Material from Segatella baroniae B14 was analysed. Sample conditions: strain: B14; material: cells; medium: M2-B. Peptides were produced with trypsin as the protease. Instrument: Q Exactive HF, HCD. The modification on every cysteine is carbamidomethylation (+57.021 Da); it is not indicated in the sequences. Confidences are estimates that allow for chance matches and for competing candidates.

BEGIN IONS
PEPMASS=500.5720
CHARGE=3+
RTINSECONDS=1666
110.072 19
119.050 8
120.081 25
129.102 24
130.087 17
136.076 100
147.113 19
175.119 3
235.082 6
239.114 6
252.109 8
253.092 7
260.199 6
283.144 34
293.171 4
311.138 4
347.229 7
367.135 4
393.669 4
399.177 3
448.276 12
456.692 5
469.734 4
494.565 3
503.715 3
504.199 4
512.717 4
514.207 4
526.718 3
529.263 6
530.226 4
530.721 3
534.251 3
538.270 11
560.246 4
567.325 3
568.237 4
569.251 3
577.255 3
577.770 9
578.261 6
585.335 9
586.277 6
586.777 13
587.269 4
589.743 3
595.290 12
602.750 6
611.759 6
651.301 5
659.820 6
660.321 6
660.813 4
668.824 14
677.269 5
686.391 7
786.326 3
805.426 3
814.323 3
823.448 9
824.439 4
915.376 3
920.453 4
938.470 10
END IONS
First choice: YFNHDHTHTSLK
Match confidence: near certain, 99%
Mods: none; Calculated monoisotopic mass: 1498.6953 Da; Precursor error: -0.8 ppm; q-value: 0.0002; Protein: Lipolytic enzyme, G-D-S-L family (PBR_1745, D8DYC4); Species: Segatella baroniae; Precursor neutral mass: 1498.694 Da; Order not fixed by the main ion series: none
Fragment assignments:
imm H 110.072
imm F 120.081
y1-H2O 129.102
y1-NH3 130.087
imm Y 136.076
y1 147.113
internal HT 239.114
internal NH 252.109
internal HD 253.092
y2 260.199
a2 283.144
y5^2 293.171
b2 311.138
y3 347.229
internal NHD 367.135
internal FNH 399.177
y4 448.276
y8^2 469.734
p-H2O^3 494.565
internal NHDH 504.199
internal FNHD 514.207
b8^2 526.718
y9-H2O^2 529.263
y9^2 538.270
y5-H2O 567.325
b9-H2O^2 568.237
b9^2 577.255
y5 585.335
y10-H2O^2 586.277
y10-NH3^2 586.777
y10^2 595.290
b10-H2O^2 611.759
y11-H2O^2 659.820
y11-NH3^2 660.321
y11^2 668.824
b5 677.269
y6 686.391
y7-H2O 805.426
b6 814.323
y7 823.448
b7 915.376
y8-H2O 920.453
y8 938.470